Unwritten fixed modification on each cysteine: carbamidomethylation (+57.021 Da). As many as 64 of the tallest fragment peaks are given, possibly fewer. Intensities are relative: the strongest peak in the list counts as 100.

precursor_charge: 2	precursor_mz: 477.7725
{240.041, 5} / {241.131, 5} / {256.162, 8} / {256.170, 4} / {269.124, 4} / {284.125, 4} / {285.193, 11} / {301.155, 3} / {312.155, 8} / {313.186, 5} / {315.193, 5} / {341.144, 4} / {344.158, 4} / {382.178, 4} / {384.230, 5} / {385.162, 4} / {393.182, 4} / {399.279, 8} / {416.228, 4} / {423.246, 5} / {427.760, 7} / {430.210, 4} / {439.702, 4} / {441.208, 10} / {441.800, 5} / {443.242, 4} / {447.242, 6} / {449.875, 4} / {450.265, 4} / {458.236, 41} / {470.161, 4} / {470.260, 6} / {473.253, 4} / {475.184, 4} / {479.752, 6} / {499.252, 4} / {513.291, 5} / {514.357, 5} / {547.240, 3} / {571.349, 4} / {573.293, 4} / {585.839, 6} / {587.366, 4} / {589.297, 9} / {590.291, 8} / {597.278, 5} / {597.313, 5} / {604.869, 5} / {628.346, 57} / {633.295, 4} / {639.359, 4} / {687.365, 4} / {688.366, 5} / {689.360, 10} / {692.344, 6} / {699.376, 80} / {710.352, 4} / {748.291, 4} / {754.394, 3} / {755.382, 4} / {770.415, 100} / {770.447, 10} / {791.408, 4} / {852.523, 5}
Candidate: ALAAGIPGER
Conf.: confident, 99%
Close rivals: none in contention
Modified residues: none | Chemical formula: C41H71N13O13 | Calculated mass: 953.5294 Da | Backbone bonds with an ion: 5 of 9 | From protein: Diaminopimelate decarboxylase (lysA, A0A0H3C9G7) | Taxon: Caulobacter vibrioides
Assignments: {"256.162": "b3", "284.125": "PGE internal", "313.186": "LAAG internal", "344.158": "y3-NH3", "384.230": "b5", "441.208": "y4-NH3", "458.236": "y4", "628.346": "y6", "699.376": "y7", "770.415": "y8"}

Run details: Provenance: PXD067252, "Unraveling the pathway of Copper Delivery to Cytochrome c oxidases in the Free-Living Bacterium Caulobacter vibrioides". Biological source: Caulobacter vibrioides NA1000. Conditions of this sample: strain: NA1000; material: whole cells. The protease here was trypsin. Source instrument: timsTOF Pro.